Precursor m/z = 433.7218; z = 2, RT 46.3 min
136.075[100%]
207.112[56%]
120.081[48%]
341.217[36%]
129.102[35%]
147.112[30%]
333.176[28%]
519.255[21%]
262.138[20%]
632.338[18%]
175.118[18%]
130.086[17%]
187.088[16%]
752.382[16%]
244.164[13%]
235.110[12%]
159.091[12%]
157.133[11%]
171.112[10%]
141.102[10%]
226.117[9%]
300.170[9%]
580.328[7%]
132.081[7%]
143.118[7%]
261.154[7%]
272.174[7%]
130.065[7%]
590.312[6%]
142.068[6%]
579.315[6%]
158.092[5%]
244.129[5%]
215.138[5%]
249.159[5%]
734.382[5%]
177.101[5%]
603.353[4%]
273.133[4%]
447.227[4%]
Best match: AYLWADK (confident)
PTMs: none
Molecular formula: C42H59N9O11
Monoisotopic mass: 865.4334 Da
Precursor mass error: -5.0 ppm
Intensity explained: 55%
Source protein: Splicing factor Cactin (Cactin, Q9CS00)
Protein's organism: Mus musculus
Order not shown by the fragments: A1-Y2
Matched peaks:
m/z 129.102: y1-H2O
m/z 130.086: y1-NH3
m/z 136.075: Y immonium
m/z 147.112: y1
m/z 159.091: W immonium
m/z 207.112: a2
m/z 244.129: y2-H2O
m/z 262.138: y2
m/z 272.174: internal-LW-CO
m/z 300.170: internal-LW
m/z 333.176: y3
m/z 519.255: y4
m/z 632.338: y5

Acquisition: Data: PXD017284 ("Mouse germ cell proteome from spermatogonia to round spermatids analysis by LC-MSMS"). The sample was prepared from Mus musculus. Sample details: material: male germ cells; fraction: fraction 3. The protease used was trypsin. Instrument = Q Exactive HF; fragmentation = HCD.